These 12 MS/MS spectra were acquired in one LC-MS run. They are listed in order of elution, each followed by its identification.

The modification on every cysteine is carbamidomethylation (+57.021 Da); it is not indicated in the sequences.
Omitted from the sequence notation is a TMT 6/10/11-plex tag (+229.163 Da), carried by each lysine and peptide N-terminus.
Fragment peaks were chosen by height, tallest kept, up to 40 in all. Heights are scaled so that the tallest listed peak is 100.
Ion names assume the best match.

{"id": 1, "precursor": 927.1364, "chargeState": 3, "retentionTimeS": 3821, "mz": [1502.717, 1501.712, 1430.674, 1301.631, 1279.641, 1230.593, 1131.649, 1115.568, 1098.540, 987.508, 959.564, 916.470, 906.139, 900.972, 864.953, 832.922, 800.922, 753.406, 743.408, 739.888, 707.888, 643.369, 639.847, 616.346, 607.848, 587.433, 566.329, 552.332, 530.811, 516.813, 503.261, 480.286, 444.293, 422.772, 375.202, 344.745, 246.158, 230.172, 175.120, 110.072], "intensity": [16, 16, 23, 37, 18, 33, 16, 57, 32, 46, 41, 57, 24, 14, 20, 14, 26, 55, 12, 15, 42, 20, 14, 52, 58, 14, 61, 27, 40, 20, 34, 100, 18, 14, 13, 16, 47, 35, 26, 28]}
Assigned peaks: {"y1 +R": 175.120, "y2 +A": 246.158, "y3 +E": 375.202, "y4 +Q": 503.261, "y5 +I": 616.346, "y6 +H": 753.406, "y7 +Y": 916.470, "y8 +A": 987.508, "y9 +Q": 1115.568, "y10 +D": 1230.593, "y11 +A": 1301.631, "y12 +E": 1430.674, "y13 +A": 1501.712, "b1 +K": 587.433, "b3^2 +EQ": 422.772, "b4 +D": 959.564, "b4^2": 480.286, "b5^2 +T": 530.811, "b6 +A": 1131.649, "b6^2": 566.329, "b7^2 +M[+15.9949]": 639.847, "b9^2 +AE": 739.888, "b11^2 +AD": 832.922, "y9-NH3": 1098.540, "immonium H": 110.072, "whole tag": 230.172, "y13 isotope": 1502.717}
Interpretation: KEQDTAM[+15.9949]AEADQAYHIQEAR [high, 99%]
Molecular formula: C111[13C]8H189N31[15N]2O41S
Calculated monoisotopic mass: 2778.3649 Da
Measured neutral mass: 2778.387 Da
Order taken from the database: E2-Q3

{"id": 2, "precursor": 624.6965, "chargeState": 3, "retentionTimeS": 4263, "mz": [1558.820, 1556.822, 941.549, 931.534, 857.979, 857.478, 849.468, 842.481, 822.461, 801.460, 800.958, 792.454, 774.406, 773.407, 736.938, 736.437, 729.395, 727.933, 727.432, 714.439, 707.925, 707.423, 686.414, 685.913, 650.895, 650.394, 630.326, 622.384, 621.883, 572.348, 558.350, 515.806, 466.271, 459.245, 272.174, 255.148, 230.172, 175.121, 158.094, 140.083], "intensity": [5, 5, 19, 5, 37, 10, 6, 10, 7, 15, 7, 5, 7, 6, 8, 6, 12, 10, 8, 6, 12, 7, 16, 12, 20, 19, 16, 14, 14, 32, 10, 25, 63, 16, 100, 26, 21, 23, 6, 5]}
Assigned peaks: {"y1 +R": 175.121, "y2 +P": 272.174, "y6": 630.326, "y7 +V": 729.395, "y8 +L": 842.481, "y9 +V": 941.549, "y11^2 +KD": 707.423, "b2 +ND": 459.245, "b4 +KD": 931.534, "b4^2": 466.271, "b5^2 +V": 515.806, "b6^2 +L": 572.348, "b7^2 +V": 621.883, "b8^2 +G": 650.394, "b9^2 +A": 685.913, "b10^2 +T": 736.437, "b11^2 +E": 800.958, "y1-NH3": 158.094, "y2-NH3": 255.148, "b10-H2O^2": 727.432, "whole tag": 230.172, "b7^2 isotope": 622.384, "b8^2 isotope": 650.895, "b9^2 isotope": 686.414, "y11^2 isotope": 707.925, "b10-H2O^2 isotope": 727.933, "b10^2 isotope": 736.938}
Interpretation: NDKDVLVGATEPR [high, 99%]
Molecular formula: C75[13C]8H140N20[15N]2O26
Calculated monoisotopic mass: 1871.0518 Da
Measured neutral mass: 1871.068 Da
Order taken from the database: N1-D2, K3-D4

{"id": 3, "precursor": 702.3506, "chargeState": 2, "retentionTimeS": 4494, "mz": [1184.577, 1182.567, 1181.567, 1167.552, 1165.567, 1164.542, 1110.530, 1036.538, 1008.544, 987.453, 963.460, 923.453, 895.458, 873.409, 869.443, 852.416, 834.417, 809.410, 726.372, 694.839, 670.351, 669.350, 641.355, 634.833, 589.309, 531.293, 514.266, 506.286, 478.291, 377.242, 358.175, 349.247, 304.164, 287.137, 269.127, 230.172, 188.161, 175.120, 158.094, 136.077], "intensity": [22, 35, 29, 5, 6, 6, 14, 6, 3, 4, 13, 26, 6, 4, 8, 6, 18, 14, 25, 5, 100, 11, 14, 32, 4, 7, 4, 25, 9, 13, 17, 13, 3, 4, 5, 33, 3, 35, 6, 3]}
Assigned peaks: {"y1 +R": 175.120, "y2 +E": 304.164, "y4 +NL": 531.293, "b1 +F": 377.242, "b2 +E": 506.286, "b3 +Y": 669.350, "b4 +G": 726.372, "b5 +M[+15.9949]": 873.409, "b6 +N": 987.453, "y1-NH3": 158.094, "y2-NH3": 287.137, "y4-NH3": 514.266, "y7-CH4SO": 834.417, "y8-CH4SO": 963.460, "b5-CH4SO": 809.410, "b6-CH4SO": 923.453, "b7-CH4SO": 1036.538, "a1": 349.247, "a2": 478.291, "a3": 641.355, "prec-CH4SO^2": 670.351, "immonium Y": 136.077, "whole tag": 230.172}
Interpretation: FEYGM[+15.9949]NLER [high, 99%]
Molecular formula: C59[13C]4H95N14[15N]O19S
Calculated monoisotopic mass: 1402.6754 Da
Measured neutral mass: 1402.687 Da
Order taken from the database: none

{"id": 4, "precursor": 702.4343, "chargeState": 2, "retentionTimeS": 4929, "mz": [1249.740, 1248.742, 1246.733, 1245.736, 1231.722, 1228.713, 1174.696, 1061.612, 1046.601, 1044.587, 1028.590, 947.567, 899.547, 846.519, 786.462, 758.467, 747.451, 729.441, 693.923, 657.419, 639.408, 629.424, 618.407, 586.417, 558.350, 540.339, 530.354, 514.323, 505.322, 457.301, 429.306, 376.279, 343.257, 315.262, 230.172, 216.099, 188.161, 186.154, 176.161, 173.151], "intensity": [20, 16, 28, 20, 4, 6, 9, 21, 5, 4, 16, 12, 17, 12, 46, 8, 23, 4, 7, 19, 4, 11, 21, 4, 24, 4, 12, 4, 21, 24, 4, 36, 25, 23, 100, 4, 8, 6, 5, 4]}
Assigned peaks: {"y1 +K": 376.279, "y2 +E": 505.322, "y3 +I": 618.407, "y4 +E": 747.451, "y5 +V": 846.519, "y6 +T": 947.567, "y7 +N": 1061.612, "b1 +L": 343.257, "b2 +N": 457.301, "b3 +T": 558.350, "b4 +V": 657.419, "b5 +E": 786.462, "b6 +I": 899.547, "b7 +E": 1028.590, "y4-H2O": 729.441, "y7-NH3": 1044.587, "b3-H2O": 540.339, "b4-H2O": 639.408, "a1": 315.262, "a2": 429.306, "a3": 530.354, "a4": 629.424, "a5": 758.467, "prec-NH3^2": 693.923, "int NT": 216.099, "whole tag": 230.172}
Interpretation: LNTVEIEK [high, 99%]
Molecular formula: C57[13C]8H112N12[15N]2O19
Calculated monoisotopic mass: 1402.8437 Da
Measured neutral mass: 1402.854 Da
Order taken from the database: none

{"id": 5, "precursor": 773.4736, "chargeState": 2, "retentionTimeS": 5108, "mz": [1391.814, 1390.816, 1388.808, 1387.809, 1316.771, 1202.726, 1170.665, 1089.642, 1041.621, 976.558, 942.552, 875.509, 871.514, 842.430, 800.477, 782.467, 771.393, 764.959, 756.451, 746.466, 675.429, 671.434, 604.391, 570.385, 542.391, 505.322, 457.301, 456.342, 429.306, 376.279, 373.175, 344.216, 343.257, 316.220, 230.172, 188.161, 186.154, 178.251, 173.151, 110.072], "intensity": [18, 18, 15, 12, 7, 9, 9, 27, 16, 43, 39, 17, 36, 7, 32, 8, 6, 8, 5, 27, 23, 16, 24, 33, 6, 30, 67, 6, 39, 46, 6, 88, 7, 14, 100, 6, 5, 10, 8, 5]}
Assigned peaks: {"y1 +K": 376.279, "y2 +E": 505.322, "y3 +V": 604.391, "y4 +A": 675.429, "y5 +A": 746.466, "y6 +E": 875.509, "y7 +T": 976.558, "y8 +I": 1089.642, "y9 +I": 1202.726, "b1 +N": 344.216, "b2 +I": 457.301, "b3 +I": 570.385, "b4 +T": 671.434, "b5 +E": 800.477, "b6 +A": 871.514, "b7 +A": 942.552, "b8 +V": 1041.621, "b9 +E": 1170.665, "b5-H2O": 782.467, "a1": 316.220, "a2": 429.306, "a3": 542.391, "prec-NH3^2": 764.959, "int TEAA": 373.175, "whole tag": 230.172}
Interpretation: NIITEAAVEK [high, 99%]
Molecular formula: C63[13C]8H122N14[15N]2O21
Calculated monoisotopic mass: 1544.9180 Da
Measured neutral mass: 1544.933 Da
Order taken from the database: none

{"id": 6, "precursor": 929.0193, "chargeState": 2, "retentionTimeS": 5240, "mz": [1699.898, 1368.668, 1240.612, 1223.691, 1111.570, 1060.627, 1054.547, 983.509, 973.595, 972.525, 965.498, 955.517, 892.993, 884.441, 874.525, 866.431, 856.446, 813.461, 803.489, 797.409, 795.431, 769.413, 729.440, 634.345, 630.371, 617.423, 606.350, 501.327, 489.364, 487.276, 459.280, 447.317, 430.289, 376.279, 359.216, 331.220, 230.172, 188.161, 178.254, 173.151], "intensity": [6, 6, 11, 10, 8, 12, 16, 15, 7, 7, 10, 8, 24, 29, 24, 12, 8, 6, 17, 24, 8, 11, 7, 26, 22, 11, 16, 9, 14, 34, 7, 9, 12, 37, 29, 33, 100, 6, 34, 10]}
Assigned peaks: {"y1 +K": 376.279, "y2 +L": 489.364, "y3 +Q": 617.423, "y5 +GE": 803.489, "y6 +A": 874.525, "y7 +V": 973.595, "y8 +S": 1060.627, "y9 +Y": 1223.691, "b1 +E": 359.216, "b2 +Q": 487.276, "b3 +F": 634.345, "b4 +Y": 797.409, "b5 +S": 884.441, "b6 +V": 983.509, "b7 +A": 1054.547, "b8 +G": 1111.570, "b9 +E": 1240.612, "b10 +Q": 1368.668, "y4-NH3": 729.440, "b5-H2O": 866.431, "b6-H2O": 965.498, "a1": 331.220, "a2": 459.280, "a3": 606.350, "a4": 769.413, "a5": 856.446, "a6": 955.517, "whole tag": 230.172}
Interpretation: EQFYSVAGEQLK [high, 99%]
Molecular formula: C79[13C]8H135N17[15N]2O25
Calculated monoisotopic mass: 1856.0086 Da
Measured neutral mass: 1856.024 Da
Order taken from the database: none

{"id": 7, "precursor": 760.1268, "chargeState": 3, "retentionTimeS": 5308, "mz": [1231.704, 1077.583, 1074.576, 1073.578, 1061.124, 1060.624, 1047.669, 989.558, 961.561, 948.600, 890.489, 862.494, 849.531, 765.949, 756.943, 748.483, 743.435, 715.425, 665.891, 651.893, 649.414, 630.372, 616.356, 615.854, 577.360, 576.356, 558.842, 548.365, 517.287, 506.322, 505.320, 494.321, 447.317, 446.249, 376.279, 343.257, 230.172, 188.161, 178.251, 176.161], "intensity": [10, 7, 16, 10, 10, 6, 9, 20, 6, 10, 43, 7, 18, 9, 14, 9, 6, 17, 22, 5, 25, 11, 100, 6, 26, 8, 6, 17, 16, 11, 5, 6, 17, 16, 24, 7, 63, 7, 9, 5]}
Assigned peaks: {"y1 +K": 376.279, "y2 +A": 447.317, "y3 +T": 548.365, "y4 +T": 649.414, "y5 +V": 748.483, "y6 +T": 849.531, "y7 +V": 948.600, "y8 +V": 1047.669, "b2 +SE": 446.249, "b3 +A": 517.287, "b4 +L": 630.372, "b5^2 +K": 494.321, "b6^2 +E": 558.842, "b7 +D": 1231.704, "b7^2": 616.356, "b8^2 +V": 665.891, "b9^2 +V": 715.425, "b10^2 +T": 765.949, "b10-H2O^2": 756.943, "whole tag": 230.172}
Interpretation: SEALKEDVVTVTTAK [high, 99%]
Molecular formula: C92[13C]12H179N20[15N]3O32
Calculated monoisotopic mass: 2277.3400 Da
Measured neutral mass: 2277.359 Da
Order taken from the database: S1-E2

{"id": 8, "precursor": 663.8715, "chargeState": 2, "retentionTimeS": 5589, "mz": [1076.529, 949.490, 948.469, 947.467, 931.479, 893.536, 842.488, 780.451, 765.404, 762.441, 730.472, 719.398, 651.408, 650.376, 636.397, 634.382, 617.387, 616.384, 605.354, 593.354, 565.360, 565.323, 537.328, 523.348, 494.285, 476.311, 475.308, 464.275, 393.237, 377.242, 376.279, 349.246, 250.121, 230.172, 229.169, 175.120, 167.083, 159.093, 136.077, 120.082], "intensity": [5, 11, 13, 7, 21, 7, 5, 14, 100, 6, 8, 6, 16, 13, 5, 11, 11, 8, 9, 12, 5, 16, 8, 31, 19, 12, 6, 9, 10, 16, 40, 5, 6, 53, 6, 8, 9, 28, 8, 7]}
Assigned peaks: {"y1 +R": 175.120, "b5": 842.488, "immonium F": 120.082, "immonium Y": 136.077, "whole tag": 230.172}
Interpretation: QELLEFYR [fairly high, 90%]
Molecular formula: C59[13C]4H96N13[15N]O17
Calculated monoisotopic mass: 1325.7182 Da
Measured neutral mass: 1325.728 Da
Order taken from the database: Q1-E5, F6-Y7

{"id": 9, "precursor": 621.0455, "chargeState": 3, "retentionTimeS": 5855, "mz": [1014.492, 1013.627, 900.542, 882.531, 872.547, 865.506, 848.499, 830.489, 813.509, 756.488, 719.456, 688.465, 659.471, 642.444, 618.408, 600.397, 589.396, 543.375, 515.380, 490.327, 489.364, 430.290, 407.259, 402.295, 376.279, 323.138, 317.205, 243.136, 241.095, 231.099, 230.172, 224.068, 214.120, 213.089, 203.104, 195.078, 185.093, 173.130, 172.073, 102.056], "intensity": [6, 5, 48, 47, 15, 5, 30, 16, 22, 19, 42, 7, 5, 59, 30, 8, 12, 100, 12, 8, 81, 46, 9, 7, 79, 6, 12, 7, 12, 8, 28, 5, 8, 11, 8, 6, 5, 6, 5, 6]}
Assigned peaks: {"y1 +K": 376.279, "y2 +L": 489.364, "y3 +E": 618.408, "y4 +T": 719.456, "y5 +E": 848.499, "b1 +S": 317.205, "b2 +L": 430.290, "b3 +I": 543.375, "b4 +V": 642.444, "b5 +N": 756.488, "b6 +G": 813.509, "b7 +S": 900.542, "b8 +I": 1013.627, "y3-H2O": 600.397, "y5-H2O": 830.489, "b7-H2O": 882.531, "a2": 402.295, "a3": 515.380, "a7": 872.547, "int NG": 172.073, "int ET-CO": 203.104, "int ET-H2O": 213.089, "int VN": 214.120, "int ET": 231.099, "int IE": 243.136, "immonium E": 102.056, "whole tag": 230.172}
Interpretation: SLIVNGSIETELK [high, 99%]
Molecular formula: C77[13C]8H147N17[15N]2O26
Calculated monoisotopic mass: 1860.0974 Da
Measured neutral mass: 1860.115 Da
Order taken from the database: none

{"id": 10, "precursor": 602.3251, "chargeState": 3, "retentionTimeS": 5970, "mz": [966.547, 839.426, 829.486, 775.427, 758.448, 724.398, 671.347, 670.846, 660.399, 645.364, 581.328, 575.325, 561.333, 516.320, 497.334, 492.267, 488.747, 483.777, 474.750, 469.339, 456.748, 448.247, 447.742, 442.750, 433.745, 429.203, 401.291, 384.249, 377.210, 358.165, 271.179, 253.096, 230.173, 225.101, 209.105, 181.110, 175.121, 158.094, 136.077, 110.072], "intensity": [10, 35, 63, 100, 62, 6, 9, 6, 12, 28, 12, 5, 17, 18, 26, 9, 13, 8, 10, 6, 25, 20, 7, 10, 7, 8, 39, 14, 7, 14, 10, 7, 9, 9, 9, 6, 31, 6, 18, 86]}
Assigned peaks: {"y1 +R": 175.121, "y3 +IL": 401.291, "y4 +D": 516.320, "y5 +E": 645.364, "y6 +L": 758.448, "y7 +A": 829.486, "y8 +H": 966.547, "y8^2": 483.777, "b1 +M[+15.9949]": 377.210, "b2 +A": 448.247, "b3 +L": 561.333, "b4 +Y": 724.398, "b5 +D": 839.426, "b6^2 +H": 488.747, "y1-NH3": 158.094, "y2-NH3": 271.179, "b2-CH4SO": 384.249, "b3-CH4SO": 497.334, "b4-CH4SO": 660.399, "b5-CH4SO": 775.427, "int HA-CO": 181.110, "int HA": 209.105, "int DH-CO": 225.101, "int DH": 253.096, "int LED": 358.165, "int ALED": 429.203, "immonium H": 110.072, "immonium Y": 136.077, "whole tag": 230.173}
Interpretation: M[+15.9949]ALYDHALEDILR [high, 99%]
Molecular formula: C77[13C]4H130N19[15N]O24S
Calculated monoisotopic mass: 1803.9392 Da
Measured neutral mass: 1803.953 Da
Order taken from the database: none

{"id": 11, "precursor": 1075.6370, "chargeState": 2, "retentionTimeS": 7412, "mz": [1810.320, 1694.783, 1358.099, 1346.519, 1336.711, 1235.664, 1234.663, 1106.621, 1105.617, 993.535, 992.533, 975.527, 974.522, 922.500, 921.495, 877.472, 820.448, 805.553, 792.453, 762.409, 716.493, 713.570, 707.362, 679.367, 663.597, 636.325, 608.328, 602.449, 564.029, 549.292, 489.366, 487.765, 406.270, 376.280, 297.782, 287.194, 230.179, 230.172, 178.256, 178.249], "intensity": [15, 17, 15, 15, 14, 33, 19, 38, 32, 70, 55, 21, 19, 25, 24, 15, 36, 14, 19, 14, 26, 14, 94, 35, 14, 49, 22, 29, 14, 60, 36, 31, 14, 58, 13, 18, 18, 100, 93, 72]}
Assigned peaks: {"y1 +K": 376.280, "y2 +L": 489.366, "y3 +L": 602.449, "y4 +N": 716.493, "b1 +G": 287.194, "b3 +FD": 549.292, "b4 +S": 636.325, "b5 +A": 707.362, "b6 +I": 820.448, "b7 +T": 921.495, "b8 +A": 992.533, "b9 +I": 1105.617, "b10 +E": 1234.663, "b8-H2O": 974.522, "a2": 406.270, "a4": 608.328, "a5": 679.367, "a6": 792.453, "whole tag": 230.172, "b7 isotope": 922.500, "b8-H2O isotope": 975.527, "b9 isotope": 1106.621}
Interpretation: GFDSAITAIETVNLLK [high, 99%]
Molecular formula: C92[13C]8H166N20[15N]2O29
Calculated monoisotopic mass: 2149.2400 Da
Measured neutral mass: 2149.259 Da
Order taken from the database: F2-D3, T11-V12

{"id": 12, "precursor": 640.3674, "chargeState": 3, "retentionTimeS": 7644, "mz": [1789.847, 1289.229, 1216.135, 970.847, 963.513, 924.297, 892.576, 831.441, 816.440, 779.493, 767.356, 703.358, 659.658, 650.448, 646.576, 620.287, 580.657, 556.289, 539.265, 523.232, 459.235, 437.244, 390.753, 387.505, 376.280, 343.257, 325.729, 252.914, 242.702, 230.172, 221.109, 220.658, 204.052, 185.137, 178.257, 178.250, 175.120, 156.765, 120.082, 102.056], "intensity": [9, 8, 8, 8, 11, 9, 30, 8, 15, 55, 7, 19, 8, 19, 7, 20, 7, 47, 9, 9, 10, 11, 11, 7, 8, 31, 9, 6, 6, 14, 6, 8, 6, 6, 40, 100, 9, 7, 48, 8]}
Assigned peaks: {"y1 +R": 175.120, "y5": 523.232, "y6 +P": 620.287, "y7 +F": 767.356, "b1 +L": 343.257, "b4 +PPI": 650.448, "b5 +E": 779.493, "b6 +L": 892.576, "y5-CH4SO": 459.235, "y6-CH4SO": 556.289, "y7-CH4SO": 703.358, "y8-CH4SO": 816.440, "y9-CH4SO": 963.513, "int PPIE": 437.244, "immonium E": 102.056, "immonium F": 120.082, "whole tag": 230.172}
Interpretation: LPPIELFLFPGSGM[+15.9949]R [high, 99%]
Molecular formula: C88[13C]4H144N19[15N]O22S
Calculated monoisotopic mass: 1918.0589 Da
Measured neutral mass: 1918.080 Da
Order taken from the database: P2-I4, F7-L8, G11-M14

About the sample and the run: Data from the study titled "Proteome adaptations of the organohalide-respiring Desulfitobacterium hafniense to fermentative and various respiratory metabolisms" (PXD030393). Organism: Desulfitobacterium hafniense DCB-2. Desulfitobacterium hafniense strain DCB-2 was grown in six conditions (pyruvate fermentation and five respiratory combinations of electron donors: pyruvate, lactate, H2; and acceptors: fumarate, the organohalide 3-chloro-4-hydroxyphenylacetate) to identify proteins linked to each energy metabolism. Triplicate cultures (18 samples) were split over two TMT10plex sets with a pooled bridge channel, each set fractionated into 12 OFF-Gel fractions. Recorded for this sample: strain: DCB-2; material: cells; extract: OFF-Gel peptide fraction; fraction: 02. Digestion of the proteins employed trypsin. Acquisition details: instrument Orbitrap Fusion Lumos, fragmentation HCD.